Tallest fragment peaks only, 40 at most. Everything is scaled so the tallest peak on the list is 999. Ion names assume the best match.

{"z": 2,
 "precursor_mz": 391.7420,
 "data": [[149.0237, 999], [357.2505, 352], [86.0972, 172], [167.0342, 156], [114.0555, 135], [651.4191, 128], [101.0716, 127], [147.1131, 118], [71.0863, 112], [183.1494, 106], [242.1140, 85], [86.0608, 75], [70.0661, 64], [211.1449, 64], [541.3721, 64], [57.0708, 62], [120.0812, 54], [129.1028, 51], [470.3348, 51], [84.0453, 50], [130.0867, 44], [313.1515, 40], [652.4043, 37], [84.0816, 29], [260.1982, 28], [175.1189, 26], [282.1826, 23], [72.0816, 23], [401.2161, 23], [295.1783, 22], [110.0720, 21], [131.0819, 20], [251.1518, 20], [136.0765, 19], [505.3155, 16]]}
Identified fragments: 147.1131 is y1 +K, 260.1982 is y2 +I, 357.2505 is y3 +P, 470.3348 is y4 +L, 541.3721 is y5 +A, 114.0555 is b1 +[Acetyl]-A, 242.1140 is b2 +Q, 313.1515 is b3 +A, 129.1028 is y1-H2O, 130.0867 is y1-NH3, 652.4043 is y6-NH3, 86.0608 is a1, 282.1826 is internal ALP, 70.0661 is Imm-P, 84.0453 is Imm-Q-NH3, 84.0816 is Imm-K-NH3, 86.0972 is Imm-L/I, 101.0716 is Imm-Q
Peptide call: [Acetyl]-AQALPIK (prob. 99%)
PTMs: acetylation on the N-terminus | Molecular formula: C36H63N9O10 | Precursor error: -0.4 ppm | Explained intensity: 45% | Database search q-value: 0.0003 | Protein: Clathrin heavy chain (SMACR_05963, A0A8S8ZQY1) | Protein positions: 2-8 | Observed mass: 781.469 Da | Stretches of unproven order: none

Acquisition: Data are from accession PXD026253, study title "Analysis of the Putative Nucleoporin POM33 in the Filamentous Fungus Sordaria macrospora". The sample was prepared from Sordaria macrospora. Sample details: material: mycelium; medium: biomalt maize medium (BMM), liquid; time: 3 days growth; extract: anti-TagRFP-T pulldown, in-gel tryptic digest. Protein cleavage by trypsin. Mass spectrometer: Q Exactive HF. The software merged each recognised isotope cluster into one peak at charge 1.